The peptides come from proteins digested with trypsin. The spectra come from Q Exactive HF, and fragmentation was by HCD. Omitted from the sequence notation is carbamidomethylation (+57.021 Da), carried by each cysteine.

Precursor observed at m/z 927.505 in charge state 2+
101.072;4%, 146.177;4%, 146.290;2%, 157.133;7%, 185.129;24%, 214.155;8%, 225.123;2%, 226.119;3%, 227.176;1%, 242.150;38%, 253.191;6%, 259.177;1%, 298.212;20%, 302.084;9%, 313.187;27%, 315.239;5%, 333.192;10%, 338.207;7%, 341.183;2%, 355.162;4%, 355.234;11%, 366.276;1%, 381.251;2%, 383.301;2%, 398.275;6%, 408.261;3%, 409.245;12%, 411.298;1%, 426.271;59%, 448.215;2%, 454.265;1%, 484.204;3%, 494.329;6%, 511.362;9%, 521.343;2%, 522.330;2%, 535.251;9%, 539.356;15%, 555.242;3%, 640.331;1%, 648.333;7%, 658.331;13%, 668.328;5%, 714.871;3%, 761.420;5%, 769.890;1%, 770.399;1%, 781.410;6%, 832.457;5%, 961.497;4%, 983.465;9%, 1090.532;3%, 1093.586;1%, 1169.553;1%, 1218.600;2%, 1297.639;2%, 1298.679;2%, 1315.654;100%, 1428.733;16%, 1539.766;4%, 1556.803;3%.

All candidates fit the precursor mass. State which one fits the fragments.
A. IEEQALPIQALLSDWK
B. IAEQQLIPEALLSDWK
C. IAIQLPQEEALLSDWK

Selected: C, IAIQLPQEEALLSDWK. Ion types: b and y; matched: 8 for A, 9 for B and 19 for C.

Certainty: high
Peak annotations: immonium Q at 101.072, a2 at 157.133, b2 at 185.129, internal IQ-CO at 214.155, internal PQ at 226.119, internal LL at 227.176, internal IQ at 242.150, b3 at 298.212, internal AIQ at 313.187, y2 at 333.192, internal PQE at 355.162, internal IQL at 355.234, a4 at 398.275, b4-H2O at 408.261, b4-NH3 at 409.245, b4 at 426.271, y3 at 448.215, internal PQEE at 484.204, a5 at 511.362, b5-H2O at 521.343, b5-NH3 at 522.330, y4 at 535.251, b5 at 539.356, internal PQEEA at 555.242, y5 at 648.333, y11++ at 658.331, internal PQEEAL at 668.328, y12++ at 714.871, y6 at 761.420, y13-H2O++ at 769.890, y7 at 832.457, y8 at 961.497, y9 at 1090.532, b10 at 1093.586, y10 at 1218.600, y11-H2O at 1297.639, y11 at 1315.654, y12 at 1428.733, y13-NH3 at 1539.766, y13 at 1556.803